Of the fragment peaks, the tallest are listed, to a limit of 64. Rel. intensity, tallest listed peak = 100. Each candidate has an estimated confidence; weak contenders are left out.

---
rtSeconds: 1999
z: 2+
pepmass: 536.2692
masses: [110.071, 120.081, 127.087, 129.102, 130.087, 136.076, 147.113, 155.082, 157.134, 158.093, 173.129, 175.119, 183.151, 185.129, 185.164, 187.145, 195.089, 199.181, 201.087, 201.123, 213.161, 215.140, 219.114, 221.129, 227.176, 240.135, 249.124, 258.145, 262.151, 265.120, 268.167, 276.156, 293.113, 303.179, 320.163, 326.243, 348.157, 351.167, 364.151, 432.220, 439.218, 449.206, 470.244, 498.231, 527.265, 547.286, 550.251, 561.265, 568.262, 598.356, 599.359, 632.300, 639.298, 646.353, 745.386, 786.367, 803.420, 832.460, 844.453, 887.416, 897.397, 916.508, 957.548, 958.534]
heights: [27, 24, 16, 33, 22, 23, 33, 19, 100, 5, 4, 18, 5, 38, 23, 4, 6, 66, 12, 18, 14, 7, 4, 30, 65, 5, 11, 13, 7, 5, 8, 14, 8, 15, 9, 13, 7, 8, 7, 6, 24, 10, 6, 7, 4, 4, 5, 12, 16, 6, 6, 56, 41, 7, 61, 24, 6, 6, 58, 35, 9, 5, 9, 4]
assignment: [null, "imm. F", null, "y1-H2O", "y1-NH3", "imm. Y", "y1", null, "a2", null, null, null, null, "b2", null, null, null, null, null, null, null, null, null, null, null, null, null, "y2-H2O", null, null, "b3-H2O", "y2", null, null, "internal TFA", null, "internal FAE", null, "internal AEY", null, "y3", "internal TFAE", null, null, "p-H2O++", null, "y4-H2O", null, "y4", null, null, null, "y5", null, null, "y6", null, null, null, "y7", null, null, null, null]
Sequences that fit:
- ALTFAEYEK	0.99
Chemical formula: C50H74N10O16 | Monoisotopic mass: 1070.5284 Da | Error: -4.3 ppm | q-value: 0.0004 | Order not fixed by the main ion series: A1-L2

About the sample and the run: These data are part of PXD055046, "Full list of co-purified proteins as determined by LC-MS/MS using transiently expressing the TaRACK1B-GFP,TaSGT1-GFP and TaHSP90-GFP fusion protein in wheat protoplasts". The sample under study is from Triticum aestivum. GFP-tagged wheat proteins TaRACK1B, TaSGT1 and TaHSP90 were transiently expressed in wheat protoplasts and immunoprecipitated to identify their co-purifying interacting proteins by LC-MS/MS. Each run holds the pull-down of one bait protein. Conditions of this sample: material: protoplasts; genotype: transient expression of TaSGT1-GFP; treatment: bait TaSGT1-GFP; time: 16 h after transfection; extract: immunoprecipitation eluate. Protease used: trypsin. Fragmentation mode: HCD.